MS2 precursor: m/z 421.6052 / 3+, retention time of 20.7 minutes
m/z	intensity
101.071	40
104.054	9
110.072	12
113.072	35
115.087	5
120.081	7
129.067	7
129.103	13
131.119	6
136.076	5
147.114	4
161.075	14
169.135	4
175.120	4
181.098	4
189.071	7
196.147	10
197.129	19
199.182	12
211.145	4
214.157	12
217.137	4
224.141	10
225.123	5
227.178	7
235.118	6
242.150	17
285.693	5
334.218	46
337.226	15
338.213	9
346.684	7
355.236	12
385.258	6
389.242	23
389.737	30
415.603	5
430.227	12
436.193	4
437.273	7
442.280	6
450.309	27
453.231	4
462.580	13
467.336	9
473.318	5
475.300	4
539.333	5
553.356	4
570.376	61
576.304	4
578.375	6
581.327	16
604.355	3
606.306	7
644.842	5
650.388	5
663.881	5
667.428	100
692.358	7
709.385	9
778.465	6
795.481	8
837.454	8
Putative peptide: QLLLQPPLRGK
Est. probability: 99%
Modified residues: none
Monoisotopic mass: 1261.7870 Da
Precursor mass error: +5.3 ppm
Explained intensity: 59%
From protein: Protein tex (DEACI_0626, A0A8S0WX42)
Position in protein: 327-337
Stretches of unproven order: Q1-L2, L8-G10
Explained peaks: y6 = 667.43, y5 = 570.38, y6^2 = 334.22, a1 = 101.07, y7-NH3^2 = 389.74, b4-H2O = 450.31, b2 = 242.15, b3-H2O = 337.23, y1-H2O = 129.10, b3 = 355.24, a2 = 214.16, int LL-CO = 199.18, b2-H2O = 224.14, b3-NH3 = 338.21, y7 = 795.48, int LL = 227.18, b5-H2O = 578.38, y7-NH3 = 778.47, precursor-H2O^3 = 415.60, y5^2 = 285.69, b2-NH3 = 225.12, y4 = 473.32, y1 = 147.11, int PL = 211.15, y5-NH3 = 553.36

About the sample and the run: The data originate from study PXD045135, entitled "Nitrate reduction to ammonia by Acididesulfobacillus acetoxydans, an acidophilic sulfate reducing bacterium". The sample was sourced from Acididesulfobacillus acetoxydans. Recorded for this sample: strain: DSM 29876; material: cells; medium: anoxic basal medium with glycerol and yeast extract; time: mid-exponential phase; treatment: sulfate as electron acceptor (20 mM sulfate). The protease here was trypsin. Instrument = Orbitrap Exploris 480; fragmentation = HCD.